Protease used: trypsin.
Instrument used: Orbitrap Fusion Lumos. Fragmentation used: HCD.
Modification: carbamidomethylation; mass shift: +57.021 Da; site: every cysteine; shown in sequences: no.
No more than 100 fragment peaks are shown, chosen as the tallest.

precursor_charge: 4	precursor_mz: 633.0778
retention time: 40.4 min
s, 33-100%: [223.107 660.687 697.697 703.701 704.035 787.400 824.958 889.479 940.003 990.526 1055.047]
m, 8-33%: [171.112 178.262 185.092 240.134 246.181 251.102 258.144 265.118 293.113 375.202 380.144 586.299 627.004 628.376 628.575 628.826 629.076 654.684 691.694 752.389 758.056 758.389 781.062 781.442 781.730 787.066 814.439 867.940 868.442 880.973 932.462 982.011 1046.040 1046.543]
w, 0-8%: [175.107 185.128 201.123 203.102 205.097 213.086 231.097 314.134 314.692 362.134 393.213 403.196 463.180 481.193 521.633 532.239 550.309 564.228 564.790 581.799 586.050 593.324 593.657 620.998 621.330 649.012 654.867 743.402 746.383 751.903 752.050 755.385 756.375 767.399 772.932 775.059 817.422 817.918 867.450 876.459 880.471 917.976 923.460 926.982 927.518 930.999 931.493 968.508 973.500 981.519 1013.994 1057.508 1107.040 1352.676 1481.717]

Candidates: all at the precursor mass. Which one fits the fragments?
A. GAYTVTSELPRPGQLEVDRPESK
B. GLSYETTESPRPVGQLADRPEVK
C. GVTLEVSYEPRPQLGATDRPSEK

Answer: B

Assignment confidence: confident
Peak annotations: {"246.18": "y2", "628.38": "y5", "314.69": "y5++", "743.40": "y6", "814.44": "y7", "927.52": "y8", "654.87": "y12++", "781.44": "y14++", "824.96": "y15++", "550.31": "y15+++", "889.48": "y16++", "593.32": "y16+++", "940.00": "y17++", "627.00": "y17+++", "990.53": "y18++", "660.69": "y18+++", "1055.05": "y19++", "703.70": "y19+++", "758.06": "y20+++", "787.07": "y21+++", "171.11": "b2", "258.14": "b3", "772.93": "y14-NH3++", "880.47": "y16-H2O++", "880.97": "y16-NH3++", "931.00": "y17-H2O++", "931.49": "y17-NH3++", "981.52": "y18-H2O++", "982.01": "y18-NH3++", "1046.04": "y19-H2O++", "1046.54": "y19-NH3++", "240.13": "b3-H2O", "403.20": "b4-H2O", "532.24": "b5-H2O", "628.58": "precursor-H2O++++", "628.83": "precursor-NH3++++", "175.11": "int(TT-CO)", "185.09": "int(SP)", "185.13": "int(LA)", "201.12": "int(LS)", "203.10": "int(TT)", "213.09": "int(ET-H2O)", "223.11": "int(SY-CO)", "231.10": "int(ET)", "251.10": "int(SY)", "265.12": "int(YE-CO)", "293.11": "int(YE)", "314.13": "int(ESP)", "362.13": "int(SYE-H2O)", "380.14": "int(SYE)", "481.19": "int(SYET)", "593.66": "y16+++ isotope", "629.08": "precursor-NH3++++ isotope", "704.04": "y19+++ isotope", "758.39": "y20+++ isotope", "787.40": "y21+++ isotope"}